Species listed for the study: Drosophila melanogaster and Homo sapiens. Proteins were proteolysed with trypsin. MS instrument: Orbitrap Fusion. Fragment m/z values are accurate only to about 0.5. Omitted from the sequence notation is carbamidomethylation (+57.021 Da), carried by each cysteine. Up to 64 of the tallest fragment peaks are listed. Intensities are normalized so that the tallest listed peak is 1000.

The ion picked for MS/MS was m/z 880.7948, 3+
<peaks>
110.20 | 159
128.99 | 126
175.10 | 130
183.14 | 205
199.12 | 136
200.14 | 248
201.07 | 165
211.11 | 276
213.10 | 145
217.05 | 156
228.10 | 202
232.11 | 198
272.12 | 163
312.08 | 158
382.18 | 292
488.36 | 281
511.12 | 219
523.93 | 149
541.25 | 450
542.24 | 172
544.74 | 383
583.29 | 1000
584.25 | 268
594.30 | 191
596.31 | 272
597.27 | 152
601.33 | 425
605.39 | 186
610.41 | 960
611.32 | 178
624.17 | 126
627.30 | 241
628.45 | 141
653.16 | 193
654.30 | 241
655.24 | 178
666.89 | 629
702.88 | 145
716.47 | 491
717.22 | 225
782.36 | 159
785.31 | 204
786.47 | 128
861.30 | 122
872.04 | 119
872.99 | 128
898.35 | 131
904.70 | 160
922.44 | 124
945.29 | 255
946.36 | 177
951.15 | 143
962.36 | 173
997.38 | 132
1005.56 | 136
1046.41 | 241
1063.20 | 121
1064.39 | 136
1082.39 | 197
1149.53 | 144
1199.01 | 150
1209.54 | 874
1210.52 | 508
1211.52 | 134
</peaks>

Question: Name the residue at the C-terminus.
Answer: Arginine, written R.

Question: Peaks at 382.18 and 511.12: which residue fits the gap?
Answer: Gap: 128.94 | Match: glutamate (E) | Residue mass: 129.04

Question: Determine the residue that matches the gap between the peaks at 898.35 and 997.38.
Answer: They sit 99.03 apart, and that matches valine (V) (residue mass 99.07).

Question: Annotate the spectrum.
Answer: 175.10 -> y1, 272.12 -> y2, 583.29 -> y5, 785.31 -> y7, 898.35 -> y8, 997.38 -> y9, 1209.54 -> y11, 605.39 -> y11^2, 1199.01 -> y21^2, 382.18 -> b3, 511.12 -> b4, 624.17 -> b5, 1082.39 -> b9, 610.41 -> b10^2, 666.89 -> b11^2, 716.47 -> b12^2, 872.04 -> b15^2, 1064.39 -> b9-18, 217.05 -> a2, 584.25 -> y5+i, 786.47 -> y7+i, 1210.52 -> y11+i

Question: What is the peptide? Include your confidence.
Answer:
* IMHEIDELTHIVPDVISDPTLPR 99%

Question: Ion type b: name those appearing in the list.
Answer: b3, b4, b5, b9, b10, b11, b12 and b15.

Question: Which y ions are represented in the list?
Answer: y1, y2, y5, y7, y8, y9, y11 and y21.